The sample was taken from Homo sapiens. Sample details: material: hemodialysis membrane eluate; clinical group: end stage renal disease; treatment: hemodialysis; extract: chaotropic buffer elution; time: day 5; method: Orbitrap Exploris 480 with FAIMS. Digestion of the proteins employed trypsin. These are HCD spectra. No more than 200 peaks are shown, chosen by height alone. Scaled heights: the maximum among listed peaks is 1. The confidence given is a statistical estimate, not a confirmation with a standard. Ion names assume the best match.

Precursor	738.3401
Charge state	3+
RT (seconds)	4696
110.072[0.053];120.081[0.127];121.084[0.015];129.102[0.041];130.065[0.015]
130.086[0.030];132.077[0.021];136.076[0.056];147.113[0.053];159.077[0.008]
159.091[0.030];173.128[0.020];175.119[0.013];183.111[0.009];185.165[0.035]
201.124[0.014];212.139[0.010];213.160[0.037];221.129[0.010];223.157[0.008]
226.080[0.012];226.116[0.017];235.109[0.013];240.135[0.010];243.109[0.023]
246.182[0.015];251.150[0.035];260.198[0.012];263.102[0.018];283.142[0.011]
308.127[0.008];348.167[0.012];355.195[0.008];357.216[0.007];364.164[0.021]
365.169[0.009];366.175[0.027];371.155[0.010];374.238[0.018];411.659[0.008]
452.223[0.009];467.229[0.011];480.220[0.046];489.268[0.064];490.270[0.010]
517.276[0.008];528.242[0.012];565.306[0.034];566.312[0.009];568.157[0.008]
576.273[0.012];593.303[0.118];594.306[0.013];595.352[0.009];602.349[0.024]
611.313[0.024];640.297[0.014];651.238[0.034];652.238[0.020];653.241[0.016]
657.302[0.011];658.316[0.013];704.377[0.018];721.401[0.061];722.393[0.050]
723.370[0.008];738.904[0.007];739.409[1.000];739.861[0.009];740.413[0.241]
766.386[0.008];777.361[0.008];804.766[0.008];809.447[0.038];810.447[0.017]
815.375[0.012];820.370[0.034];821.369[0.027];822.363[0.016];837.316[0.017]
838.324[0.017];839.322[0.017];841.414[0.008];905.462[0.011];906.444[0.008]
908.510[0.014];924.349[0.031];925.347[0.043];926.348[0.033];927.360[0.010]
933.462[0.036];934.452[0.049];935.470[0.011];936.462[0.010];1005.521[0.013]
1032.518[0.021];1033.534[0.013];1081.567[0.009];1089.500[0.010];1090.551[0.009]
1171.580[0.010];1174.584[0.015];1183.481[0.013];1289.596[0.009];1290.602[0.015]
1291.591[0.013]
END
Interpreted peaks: 147.11 -> y1 +K, 364.16 -> y3 +C(cam)G, 651.24 -> y6 +GDD, 837.32 -> y7 +W, 924.35 -> y8 +S, 657.30 -> b5, 820.37 -> b6 +Y, 933.46 -> b7 +L, 467.23 -> b7 2+, 1032.52 -> b8 +V, 129.10 -> y1-H2O, 130.09 -> y1-NH3, 905.46 -> a7, 136.08 -> imm Y, 159.09 -> imm W, 365.17 -> y3 iso1, 652.24 -> y6 iso1, 653.24 -> y6 iso2, 821.37 -> b6 iso1, 838.32 -> y7 iso1, 839.32 -> y7 iso2
Sequences that fit:
- ERGQWYLVGTVSWGDDC(cam)GK (confidence 99%)
Mods: carbamidomethylation on C17 | Precursor error: -1.0 ppm | Bond coverage: 9 of 18 | Neutral mass: 2211.998 Da